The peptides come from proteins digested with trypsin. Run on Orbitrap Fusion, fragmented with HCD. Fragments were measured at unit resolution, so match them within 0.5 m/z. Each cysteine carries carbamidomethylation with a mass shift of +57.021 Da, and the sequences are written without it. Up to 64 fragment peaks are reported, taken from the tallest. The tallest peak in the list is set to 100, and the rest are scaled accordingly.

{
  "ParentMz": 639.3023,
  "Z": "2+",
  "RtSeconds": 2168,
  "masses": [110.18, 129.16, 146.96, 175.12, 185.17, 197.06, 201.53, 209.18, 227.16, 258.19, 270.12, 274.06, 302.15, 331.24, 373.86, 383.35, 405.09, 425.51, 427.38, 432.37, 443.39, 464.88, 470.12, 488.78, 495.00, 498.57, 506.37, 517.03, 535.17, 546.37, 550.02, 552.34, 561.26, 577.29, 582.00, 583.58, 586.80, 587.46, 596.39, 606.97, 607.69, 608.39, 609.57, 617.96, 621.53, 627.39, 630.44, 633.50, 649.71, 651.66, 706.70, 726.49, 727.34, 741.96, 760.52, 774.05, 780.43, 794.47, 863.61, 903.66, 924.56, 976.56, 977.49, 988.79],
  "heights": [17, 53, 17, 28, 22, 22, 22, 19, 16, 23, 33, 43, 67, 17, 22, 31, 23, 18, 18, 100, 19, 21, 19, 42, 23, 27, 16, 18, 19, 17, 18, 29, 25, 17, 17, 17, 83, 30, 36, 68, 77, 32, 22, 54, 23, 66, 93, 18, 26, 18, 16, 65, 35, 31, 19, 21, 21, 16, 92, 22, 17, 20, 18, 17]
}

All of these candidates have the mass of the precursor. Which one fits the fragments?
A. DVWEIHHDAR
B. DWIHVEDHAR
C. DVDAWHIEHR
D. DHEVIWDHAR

Answer B: DWIHVEDHAR.

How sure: almost certain
Annotated peaks: 110.18 is H immonium, 175.12 is y1, 302.15 is b2, 383.35 is y3, 432.37 is y7(2+), 488.78 is y8(2+), 517.03 is b8(2+), 552.34 is b4, 582.00 is y9(2+), 627.39 is y5, 630.44 is precursor-18(2+), 633.50 is b5-18, 726.49 is y6, 727.34 is y6 iso1, 780.43 is b6, 863.61 is y7, 976.56 is y8